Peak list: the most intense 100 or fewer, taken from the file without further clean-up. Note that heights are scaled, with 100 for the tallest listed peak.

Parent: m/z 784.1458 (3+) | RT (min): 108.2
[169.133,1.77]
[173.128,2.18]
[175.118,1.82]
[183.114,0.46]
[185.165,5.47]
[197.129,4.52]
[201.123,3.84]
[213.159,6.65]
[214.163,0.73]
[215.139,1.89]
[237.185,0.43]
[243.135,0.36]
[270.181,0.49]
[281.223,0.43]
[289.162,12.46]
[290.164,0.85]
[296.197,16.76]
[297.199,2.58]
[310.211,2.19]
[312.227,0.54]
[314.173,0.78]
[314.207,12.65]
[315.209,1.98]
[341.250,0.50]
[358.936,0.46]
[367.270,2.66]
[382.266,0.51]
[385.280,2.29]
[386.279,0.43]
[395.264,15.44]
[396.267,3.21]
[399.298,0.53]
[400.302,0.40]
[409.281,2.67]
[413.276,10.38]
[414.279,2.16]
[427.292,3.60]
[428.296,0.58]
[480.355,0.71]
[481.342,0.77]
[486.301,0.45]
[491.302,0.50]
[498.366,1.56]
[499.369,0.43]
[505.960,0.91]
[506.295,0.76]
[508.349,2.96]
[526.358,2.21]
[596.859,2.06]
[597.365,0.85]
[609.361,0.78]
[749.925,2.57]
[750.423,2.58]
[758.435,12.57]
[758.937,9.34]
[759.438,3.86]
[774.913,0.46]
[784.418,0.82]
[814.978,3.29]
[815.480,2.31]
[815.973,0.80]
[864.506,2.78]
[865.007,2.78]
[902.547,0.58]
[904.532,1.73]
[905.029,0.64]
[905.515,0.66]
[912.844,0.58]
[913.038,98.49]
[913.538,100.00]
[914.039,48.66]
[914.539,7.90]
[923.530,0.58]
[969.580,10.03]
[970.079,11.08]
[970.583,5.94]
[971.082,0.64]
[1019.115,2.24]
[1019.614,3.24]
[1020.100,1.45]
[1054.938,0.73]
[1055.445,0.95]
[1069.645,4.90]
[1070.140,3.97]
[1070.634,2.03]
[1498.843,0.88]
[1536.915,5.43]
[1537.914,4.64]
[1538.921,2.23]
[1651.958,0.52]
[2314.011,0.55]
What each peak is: 169.133 internal-PV-CO, 173.128 internal-TV-CO, 175.118 y1, 183.114 internal-TV-H2O, 185.165 a2, 197.129 internal-PV, 201.123 internal-TV, 213.159 b2, 214.163 b2 13C, 215.139 internal-LT, 243.135 internal-EL, 289.162 y3, 290.164 y3 13C, 296.197 b3-H2O, 297.199 b3-H2O 13C, 310.211 internal-VIP, 314.207 b3, 315.209 b3 13C, 385.280 a4, 395.264 b4-H2O, 396.267 b4-H2O 13C, 409.281 internal-VIPV, 413.276 b4, 414.279 b4 13C, 427.292 internal-LTVI, 428.296 internal-LTVI 13C, 498.366 a5, 499.369 a5 13C, 508.349 b5-H2O, 526.358 b5, 596.859 y11^2+, 597.365 y11^2+ 13C, 749.925 y14-NH3^2+, 750.423 y14-NH3^2+ 13C, 758.435 y14^2+, 758.937 y14^2+ 13C, 759.438 y14^2+ 13C2, 814.978 y15^2+, 815.480 y15^2+ 13C, 864.506 y16^2+, 865.007 y16^2+ 13C, 904.532 y17-NH3^2+, 905.029 y17-NH3^2+ 13C, 905.515 y9-H2O, 913.038 y17^2+, 913.538 y17^2+ 13C, 914.039 y17^2+ 13C2, 914.539 y17^2+ 13C3, 923.530 y9, 969.580 y18^2+, 970.079 y18^2+ 13C, 970.583 y18^2+ 13C2, 971.082 y18^2+ 13C3, 1019.115 y19^2+, 1019.614 y19^2+ 13C, 1069.645 y20^2+, 1070.140 y20^2+ 13C, 1070.634 y20^2+ 13C2, 1498.843 y14-NH3
Peptide call: VLTVIPVIPPELRPLVPLDGGR
Estimated confidence: 0.90
Alternatives: n/a
Modifications: none; Theoretical neutral mass: 2349.4148 Da; Organism: Paracoccus denitrificans; Termini: one end was not made by the enzyme; Order not fixed by the main ion series: V1-L2, P9-E11, L12-R13, P14-D19

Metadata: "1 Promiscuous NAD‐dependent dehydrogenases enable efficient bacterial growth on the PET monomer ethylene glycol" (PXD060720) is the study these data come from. Species: Paracoccus denitrificans SD1. Recorded for this sample: material: cells. Cleavage enzyme: trypsin. Which instrument and fragmentation? Orbitrap Exploris 480 and HCD.